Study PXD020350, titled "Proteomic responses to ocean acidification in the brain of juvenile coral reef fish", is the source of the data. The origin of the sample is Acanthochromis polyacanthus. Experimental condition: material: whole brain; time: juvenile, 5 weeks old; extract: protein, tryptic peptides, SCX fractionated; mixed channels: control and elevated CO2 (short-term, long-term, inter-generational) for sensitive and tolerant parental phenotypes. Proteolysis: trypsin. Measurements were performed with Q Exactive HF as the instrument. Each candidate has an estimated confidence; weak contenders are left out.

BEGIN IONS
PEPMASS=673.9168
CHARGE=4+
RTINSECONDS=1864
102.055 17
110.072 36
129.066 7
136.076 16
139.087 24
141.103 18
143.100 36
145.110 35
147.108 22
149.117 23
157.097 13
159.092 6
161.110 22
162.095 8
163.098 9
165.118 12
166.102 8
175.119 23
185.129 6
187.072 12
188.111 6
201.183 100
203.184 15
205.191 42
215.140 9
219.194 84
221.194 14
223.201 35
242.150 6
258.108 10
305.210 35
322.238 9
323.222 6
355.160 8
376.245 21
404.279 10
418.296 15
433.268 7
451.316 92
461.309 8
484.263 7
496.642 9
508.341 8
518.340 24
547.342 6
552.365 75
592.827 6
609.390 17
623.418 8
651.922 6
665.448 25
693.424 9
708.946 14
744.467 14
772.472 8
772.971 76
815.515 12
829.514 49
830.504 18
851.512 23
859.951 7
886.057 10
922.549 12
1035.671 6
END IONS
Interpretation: (itraq8)-ALK(itraq8)NPLGNAGLLAGELTK(itraq8)
Conf.: firm
Next best: none close
PTMs: an iTRAQ 8-plex tag on the N-terminus, an iTRAQ 8-plex tag on K3 and an iTRAQ 8-plex tag on K18
Precursor mass error: -1.3 ppm
Cleavages seen: 13 of 17
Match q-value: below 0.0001
Protein's organism: Acanthochromis polyacanthus
Order not fixed by the main ion series: L2-N4, P5-L6, G14-E15
Assigned peaks:
y1 451.32
y2 552.37
y3 665.45
y5 851.51
y6 922.55
b1 376.25
b4 1035.67
b4(2+) 518.34
b6(2+) 623.42
b7(2+) 651.92
b8(2+) 708.95
b9(2+) 744.47
b10(2+) 772.97
b11(2+) 829.51
b12(2+) 886.06
internal AGL 242.15
internal AGE 258.11
immonium E 102.06
whole tag 305.21